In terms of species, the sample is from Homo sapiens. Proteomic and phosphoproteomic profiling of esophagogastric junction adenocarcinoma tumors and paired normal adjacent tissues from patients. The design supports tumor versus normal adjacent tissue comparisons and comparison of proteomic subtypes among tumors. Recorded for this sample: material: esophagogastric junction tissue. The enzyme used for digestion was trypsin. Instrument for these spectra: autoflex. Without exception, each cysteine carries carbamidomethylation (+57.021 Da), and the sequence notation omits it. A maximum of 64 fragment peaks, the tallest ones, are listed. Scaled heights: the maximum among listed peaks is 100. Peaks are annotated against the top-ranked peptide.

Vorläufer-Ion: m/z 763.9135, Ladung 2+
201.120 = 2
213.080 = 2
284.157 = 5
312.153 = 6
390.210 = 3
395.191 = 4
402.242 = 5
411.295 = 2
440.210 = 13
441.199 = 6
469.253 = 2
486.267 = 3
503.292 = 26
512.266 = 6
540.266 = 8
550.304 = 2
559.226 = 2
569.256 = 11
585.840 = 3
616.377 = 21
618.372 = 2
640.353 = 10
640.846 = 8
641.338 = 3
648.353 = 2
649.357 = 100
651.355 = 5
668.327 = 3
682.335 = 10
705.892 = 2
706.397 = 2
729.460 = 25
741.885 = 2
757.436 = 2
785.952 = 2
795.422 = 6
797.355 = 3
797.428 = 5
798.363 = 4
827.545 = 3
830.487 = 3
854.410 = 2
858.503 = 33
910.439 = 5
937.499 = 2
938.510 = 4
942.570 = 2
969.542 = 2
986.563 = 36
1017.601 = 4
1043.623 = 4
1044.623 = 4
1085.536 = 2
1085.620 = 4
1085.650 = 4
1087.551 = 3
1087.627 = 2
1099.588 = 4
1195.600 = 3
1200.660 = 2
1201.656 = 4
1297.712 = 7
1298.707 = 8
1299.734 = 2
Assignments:
402.24 → y3 +QVR
503.29 → y4 +T
616.38 → y5 +I
729.46 → y6 +L
858.50 → y7 +E
986.56 → y8 +Q
1085.62 → y9 +V
1200.66 → y10 +D
1297.71 → y11 +P
649.36 → y11++
705.89 → y12++ +L
441.20 → b4
540.27 → b5 +V
668.33 → b6 +Q
797.36 → b7 +E
910.44 → b8 +L
486.27 → y4-NH3
969.54 → y8-NH3
640.35 → y11-H2O++
640.85 → y11-NH3++
201.12 → a2
312.15 → internal PDV
440.21 → internal PDVQ
569.26 → internal PDVQE
682.34 → internal PDVQEL
706.40 → y12++ iso1
798.36 → b7 iso1
1201.66 → y10 iso1
1298.71 → y11 iso1
Hits: {"DLPDVQELITQVR at M+1": 0.90}
Chemical formula: C66H112N18O23; Matched intensity: 78%; Bonds covered: 10 of 12; Order not fixed by the main ion series: Q11-R13